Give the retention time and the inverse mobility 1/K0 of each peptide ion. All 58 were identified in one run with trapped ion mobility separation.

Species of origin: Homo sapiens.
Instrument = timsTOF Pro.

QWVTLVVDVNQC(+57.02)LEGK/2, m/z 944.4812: 84.8 min, 1/K0 1.157
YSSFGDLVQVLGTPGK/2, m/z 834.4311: 83.3 min, 1/K0 1.063
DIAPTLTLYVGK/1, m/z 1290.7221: 72.3 min, 1/K0 0.817
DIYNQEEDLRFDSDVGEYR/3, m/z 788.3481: 63.6 min, 1/K0 0.949
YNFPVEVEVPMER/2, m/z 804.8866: 75.7 min, 1/K0 1.052
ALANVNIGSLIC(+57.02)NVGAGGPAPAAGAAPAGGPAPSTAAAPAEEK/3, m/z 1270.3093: 84.4 min, 1/K0 1.182
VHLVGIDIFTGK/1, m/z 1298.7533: 69.7 min, 1/K0 1.331
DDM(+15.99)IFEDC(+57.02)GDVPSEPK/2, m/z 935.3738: 54.8 min, 1/K0 1.107
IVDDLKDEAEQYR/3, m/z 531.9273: 43.3 min, 1/K0 0.850
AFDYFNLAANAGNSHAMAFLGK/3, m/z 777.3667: 84.0 min, 1/K0 0.981
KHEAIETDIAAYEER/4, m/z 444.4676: 39.5 min, 1/K0 0.795
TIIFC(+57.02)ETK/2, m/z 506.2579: 40.7 min, 1/K0 0.852
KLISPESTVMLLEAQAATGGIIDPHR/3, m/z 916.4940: 87.5 min, 1/K0 1.131
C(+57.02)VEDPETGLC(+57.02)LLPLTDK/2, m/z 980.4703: 80.3 min, 1/K0 1.153
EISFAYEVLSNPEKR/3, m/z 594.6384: 63.1 min, 1/K0 0.925
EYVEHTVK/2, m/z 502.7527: 15.0 min, 1/K0 0.855
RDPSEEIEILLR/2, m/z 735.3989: 68.9 min, 1/K0 1.035
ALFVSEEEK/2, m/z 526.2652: 37.7 min, 1/K0 0.891
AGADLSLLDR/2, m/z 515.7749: 52.5 min, 1/K0 0.834
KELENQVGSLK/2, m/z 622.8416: 26.1 min, 1/K0 0.935
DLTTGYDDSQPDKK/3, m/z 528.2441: 28.3 min, 1/K0 0.827
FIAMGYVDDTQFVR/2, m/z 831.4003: 74.1 min, 1/K0 1.087
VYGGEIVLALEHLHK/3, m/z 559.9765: 71.3 min, 1/K0 0.861
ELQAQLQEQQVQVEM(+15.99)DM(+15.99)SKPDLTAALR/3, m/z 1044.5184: 64.2 min, 1/K0 1.082
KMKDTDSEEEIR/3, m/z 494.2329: 15.6 min, 1/K0 0.773
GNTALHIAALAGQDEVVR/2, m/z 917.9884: 55.9 min, 1/K0 1.152
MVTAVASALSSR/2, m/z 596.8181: 46.9 min, 1/K0 0.931
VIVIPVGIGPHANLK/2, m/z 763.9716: 63.3 min, 1/K0 1.119
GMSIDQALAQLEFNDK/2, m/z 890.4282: 86.4 min, 1/K0 1.174
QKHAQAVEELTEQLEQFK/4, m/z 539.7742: 63.1 min, 1/K0 0.855
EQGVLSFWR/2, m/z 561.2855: 68.8 min, 1/K0 0.888
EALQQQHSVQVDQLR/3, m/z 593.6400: 36.6 min, 1/K0 0.832
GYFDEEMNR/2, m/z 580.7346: 42.6 min, 1/K0 0.902
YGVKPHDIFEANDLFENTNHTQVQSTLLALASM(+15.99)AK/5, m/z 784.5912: 87.7 min, 1/K0 1.046
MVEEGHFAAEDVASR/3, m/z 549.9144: 38.2 min, 1/K0 0.792
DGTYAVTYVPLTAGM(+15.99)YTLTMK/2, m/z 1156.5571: 87.2 min, 1/K0 1.283
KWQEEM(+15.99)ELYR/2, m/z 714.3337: 33.9 min, 1/K0 0.983
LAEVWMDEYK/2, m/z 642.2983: 58.8 min, 1/K0 0.967
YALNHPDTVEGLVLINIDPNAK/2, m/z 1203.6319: 81.8 min, 1/K0 1.312
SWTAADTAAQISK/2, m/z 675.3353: 43.9 min, 1/K0 0.969
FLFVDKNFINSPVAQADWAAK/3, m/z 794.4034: 86.4 min, 1/K0 0.964
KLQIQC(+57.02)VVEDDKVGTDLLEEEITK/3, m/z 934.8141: 77.5 min, 1/K0 1.036
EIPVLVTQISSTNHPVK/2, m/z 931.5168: 58.3 min, 1/K0 1.202
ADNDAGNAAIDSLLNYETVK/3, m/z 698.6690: 78.7 min, 1/K0 0.975
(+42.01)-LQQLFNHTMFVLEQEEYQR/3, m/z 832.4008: 108.7 min, 1/K0 1.027
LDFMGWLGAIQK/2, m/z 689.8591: 98.2 min, 1/K0 0.979
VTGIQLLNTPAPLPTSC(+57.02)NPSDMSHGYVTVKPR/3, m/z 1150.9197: 72.0 min, 1/K0 1.138
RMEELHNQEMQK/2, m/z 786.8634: 18.2 min, 1/K0 1.023
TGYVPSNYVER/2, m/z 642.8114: 40.3 min, 1/K0 0.952
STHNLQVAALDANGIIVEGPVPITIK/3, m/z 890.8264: 85.4 min, 1/K0 1.003
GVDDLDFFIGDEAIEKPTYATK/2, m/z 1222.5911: 82.6 min, 1/K0 1.295
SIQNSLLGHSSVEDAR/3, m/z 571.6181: 42.2 min, 1/K0 0.811
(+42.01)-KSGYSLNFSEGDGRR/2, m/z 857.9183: 61.3 min, 1/K0 1.099
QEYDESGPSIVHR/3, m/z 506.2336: 33.1 min, 1/K0 0.834
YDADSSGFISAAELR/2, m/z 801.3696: 62.8 min, 1/K0 1.051
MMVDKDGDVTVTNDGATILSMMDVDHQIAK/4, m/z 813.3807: 82.0 min, 1/K0 1.037
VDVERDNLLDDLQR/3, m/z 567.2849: 59.2 min, 1/K0 0.804
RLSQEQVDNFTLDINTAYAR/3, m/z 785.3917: 65.1 min, 1/K0 0.933